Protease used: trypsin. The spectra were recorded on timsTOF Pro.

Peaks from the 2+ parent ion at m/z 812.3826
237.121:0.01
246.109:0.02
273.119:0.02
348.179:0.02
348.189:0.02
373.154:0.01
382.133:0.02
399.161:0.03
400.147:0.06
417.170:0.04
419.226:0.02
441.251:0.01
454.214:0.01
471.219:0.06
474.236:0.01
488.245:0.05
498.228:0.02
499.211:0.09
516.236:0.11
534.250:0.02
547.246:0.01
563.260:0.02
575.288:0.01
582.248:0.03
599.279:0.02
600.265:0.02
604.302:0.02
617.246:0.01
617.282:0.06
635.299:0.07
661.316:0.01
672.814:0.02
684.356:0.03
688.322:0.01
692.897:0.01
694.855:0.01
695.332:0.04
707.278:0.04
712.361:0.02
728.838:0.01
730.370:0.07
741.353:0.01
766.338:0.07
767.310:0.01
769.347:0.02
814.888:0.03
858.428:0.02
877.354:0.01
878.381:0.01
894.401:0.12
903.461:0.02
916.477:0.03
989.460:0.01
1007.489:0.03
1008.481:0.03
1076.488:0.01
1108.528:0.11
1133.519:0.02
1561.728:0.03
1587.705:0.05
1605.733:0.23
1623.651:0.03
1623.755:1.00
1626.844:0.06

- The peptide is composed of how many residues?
  It has 16 residues.

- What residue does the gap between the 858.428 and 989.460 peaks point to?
  The distance between the peaks is 131.032, which fits the residue mass of methionine (M), 131.040.

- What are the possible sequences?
  SGTGNVTIQMTDASNK
Probability correct: 0.99

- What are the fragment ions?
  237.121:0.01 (?)
246.109:0.02 (b_3)
273.119:0.02 (TGN internal)
348.179:0.02 (?)
348.189:0.02 (y_3)
373.154:0.01 (?)
382.133:0.02 (?)
399.161:0.03 (b_5-H2O)
400.147:0.06 (b_5-NH3)
417.170:0.04 (b_5)
419.226:0.02 (y_4)
441.251:0.01 (?)
454.214:0.01 (?)
471.219:0.06 (?)
474.236:0.01 (TIQM internal)
488.245:0.05 (a_6)
498.228:0.02 (b_6-H2O)
499.211:0.09 (b_6-NH3)
516.236:0.11 (b_6)
534.250:0.02 (y_5)
547.246:0.01 (?)
563.260:0.02 (?)
575.288:0.01 (?)
582.248:0.03 (?)
599.279:0.02 (b_7-H2O)
600.265:0.02 (b_7-NH3)
604.302:0.02 (y_11++)
617.246:0.01 (?)
617.282:0.06 (b_7)
635.299:0.07 (y_6)
661.316:0.01 (y_12++)
672.814:0.02 (?)
684.356:0.03 (?)
688.322:0.01 (?)
692.897:0.01 (?)
694.855:0.01 (?)
695.332:0.04 (?)
707.278:0.04 (?)
712.361:0.02 (b_8-H2O)
728.838:0.01 (?)
730.370:0.07 (b_8)
741.353:0.01 (?)
766.338:0.07 (y_7)
767.310:0.01 (?)
769.347:0.02 (?)
814.888:0.03 (?)
858.428:0.02 (b_9)
877.354:0.01 (?)
878.381:0.01 (?)
894.401:0.12 (y_8)
903.461:0.02 (?)
916.477:0.03 (?)
989.460:0.01 (b_10)
1007.489:0.03 (y_9)
1008.481:0.03 (?)
1076.488:0.01 (?)
1108.528:0.11 (y_10)
1133.519:0.02 (?)
1561.728:0.03 (?)
1587.705:0.05 (?)
1605.733:0.23 (?)
1623.651:0.03 (?)
1623.755:1.00 (p)
1626.844:0.06 (?)